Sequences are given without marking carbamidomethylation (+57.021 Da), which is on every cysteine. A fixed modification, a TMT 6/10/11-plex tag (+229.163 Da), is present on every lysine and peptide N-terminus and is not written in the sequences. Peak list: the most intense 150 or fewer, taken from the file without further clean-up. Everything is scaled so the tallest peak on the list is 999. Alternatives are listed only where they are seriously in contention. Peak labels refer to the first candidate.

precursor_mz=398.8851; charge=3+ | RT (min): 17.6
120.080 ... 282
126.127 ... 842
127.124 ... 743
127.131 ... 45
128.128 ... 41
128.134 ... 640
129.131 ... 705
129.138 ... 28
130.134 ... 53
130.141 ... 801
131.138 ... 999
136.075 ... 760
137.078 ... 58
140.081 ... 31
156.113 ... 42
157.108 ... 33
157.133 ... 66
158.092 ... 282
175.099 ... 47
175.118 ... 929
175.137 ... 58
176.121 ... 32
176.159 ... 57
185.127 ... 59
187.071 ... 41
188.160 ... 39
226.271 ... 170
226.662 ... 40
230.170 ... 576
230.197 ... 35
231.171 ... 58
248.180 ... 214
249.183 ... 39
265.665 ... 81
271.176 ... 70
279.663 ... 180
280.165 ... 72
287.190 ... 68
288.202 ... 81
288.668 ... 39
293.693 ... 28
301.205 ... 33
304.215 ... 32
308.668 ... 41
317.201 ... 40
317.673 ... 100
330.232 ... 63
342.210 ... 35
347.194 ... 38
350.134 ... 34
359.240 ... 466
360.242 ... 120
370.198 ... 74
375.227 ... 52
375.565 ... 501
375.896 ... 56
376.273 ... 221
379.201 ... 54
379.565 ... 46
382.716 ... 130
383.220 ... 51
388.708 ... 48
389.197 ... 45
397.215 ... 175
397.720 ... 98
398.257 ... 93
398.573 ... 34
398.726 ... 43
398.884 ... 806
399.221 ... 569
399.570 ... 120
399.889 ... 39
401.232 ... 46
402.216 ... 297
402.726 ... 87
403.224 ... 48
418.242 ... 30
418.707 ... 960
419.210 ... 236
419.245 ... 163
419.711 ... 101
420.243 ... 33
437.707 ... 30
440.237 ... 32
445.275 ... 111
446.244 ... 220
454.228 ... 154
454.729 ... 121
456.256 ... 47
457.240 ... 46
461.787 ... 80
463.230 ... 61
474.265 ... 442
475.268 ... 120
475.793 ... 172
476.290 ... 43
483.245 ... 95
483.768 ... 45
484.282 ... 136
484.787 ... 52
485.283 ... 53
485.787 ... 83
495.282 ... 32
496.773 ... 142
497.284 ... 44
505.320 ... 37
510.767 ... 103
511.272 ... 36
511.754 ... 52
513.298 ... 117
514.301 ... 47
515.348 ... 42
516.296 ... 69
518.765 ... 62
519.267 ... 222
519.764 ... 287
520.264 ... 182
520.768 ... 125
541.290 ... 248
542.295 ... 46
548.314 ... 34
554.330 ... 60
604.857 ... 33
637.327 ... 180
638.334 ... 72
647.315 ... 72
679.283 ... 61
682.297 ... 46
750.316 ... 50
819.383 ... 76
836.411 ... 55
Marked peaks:
reporter ion: 126.127
reporter ion: 127.124
reporter ion: 127.131
reporter ion: 128.128
reporter ion: 128.134
reporter ion: 129.131
reporter ion: 129.138
reporter ion: 130.134
reporter ion: 130.141
reporter ion: 131.138
imm. Y: 136.075
imm. Y isotope: 137.078
y1-H2O: 157.108
AL-CO internal: 157.133
y1-NH3: 158.092
y1: 175.118
y1 isotope: 176.121
AL internal: 185.127
DA internal: 187.071
cleaved tag: 230.170
cleaved tag isotope: 231.171
y2-NH3: 271.176
b3++: 279.663
b3++ isotope: 280.165
b1: 287.190
y2: 288.202
y3-NH3: 342.210
YDA internal: 350.134
y3: 359.240
y3 isotope: 360.242
y6-NH3++: 388.708
y6++: 397.215
y6++ isotope: 397.720
parent+++: 398.884
parent+++ isotope: 399.221
b2: 402.216
b2 isotope: 403.224
b5++: 418.707
b5++ isotope: 419.210
b5++ 2nd isotope: 419.711
b6++: 454.228
b6++ isotope: 454.729
y4-H2O: 456.256
y4-NH3: 457.240
y4: 474.265
y4 isotope: 475.268
b7++: 510.767
b7++ isotope: 511.272
b3-NH3: 541.290
b3-NH3 isotope: 542.295
y5: 637.327
y5 isotope: 638.334
b5-NH3: 819.383
b5: 836.411
Candidates:
1. GDRYDALR, probability 0.99
Modified residues: only the fixed ones
Molecular formula: C48[13C]4H84N15[15N]O16
Calculated monoisotopic mass: 1193.6356 Da
Bonds covered: 7 of 7
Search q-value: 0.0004
Source protein: Ubiquitin-like modifier-activating enzyme 6 (UBA6, A0AVT1)
Location: 440-447
Species: Homo sapiens
Neutral mass: 1193.633 Da
Residues whose order the peaks leave open: none

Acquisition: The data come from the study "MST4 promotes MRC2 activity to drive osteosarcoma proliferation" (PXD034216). The sample originates from Homo sapiens. Sample details: strain: SaOS-2; material: osteosarcoma cells; tmt mix: MST4 overexpression and empty vector control, three replicates each. Proteins were proteolysed with trypsin. MS/MS on Orbitrap Fusion, fragmentation by HCD.